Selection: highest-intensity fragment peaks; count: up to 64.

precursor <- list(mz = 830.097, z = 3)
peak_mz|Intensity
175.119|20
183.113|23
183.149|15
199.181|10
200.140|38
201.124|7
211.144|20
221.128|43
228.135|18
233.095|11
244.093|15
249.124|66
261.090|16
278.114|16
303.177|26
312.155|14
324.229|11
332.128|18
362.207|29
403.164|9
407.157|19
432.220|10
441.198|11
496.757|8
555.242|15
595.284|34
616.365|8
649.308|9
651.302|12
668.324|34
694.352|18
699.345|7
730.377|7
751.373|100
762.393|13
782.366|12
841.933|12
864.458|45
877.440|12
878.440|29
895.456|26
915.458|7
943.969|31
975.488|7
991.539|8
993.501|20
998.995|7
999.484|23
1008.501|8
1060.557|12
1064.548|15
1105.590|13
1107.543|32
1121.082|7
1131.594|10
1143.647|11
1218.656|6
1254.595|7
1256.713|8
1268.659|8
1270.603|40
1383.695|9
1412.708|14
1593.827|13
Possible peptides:
  QVPVDENLPLIYNELGVYEGAR (0.99)
Mods: none; Formula: C112H174N28O36; Bonds covered: 15 of 21; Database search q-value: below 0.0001; Organism: Myxococcus xanthus
Assignments:
175.119,y1
303.177,y3
432.220,y4
595.284,y5
694.352,y6
751.373,y7
864.458,y8
993.501,y9
1107.543,y10
1270.603,y11
1383.695,y12
1593.827,y14
228.135,b2
668.324,b6
782.366,b7
895.456,b8
1105.590,b10
651.302,b6-NH3
877.440,b8-H2O
200.140,a2
183.149,LP-CO internal
211.144,LP internal
244.093,EN internal
278.114,YN internal
312.155,PVD internal
324.229,LPL internal
407.157,YNE internal
441.198,PVDE internal
555.242,PVDEN internal
730.377,PLIYNE internal

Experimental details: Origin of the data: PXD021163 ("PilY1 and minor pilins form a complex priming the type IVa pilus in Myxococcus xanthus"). In terms of species, the sample is from Myxococcus xanthus DK 1622. Recorded for this sample: strain: DK1622 derivative. Protease: trypsin. The measurements were made on Q Exactive.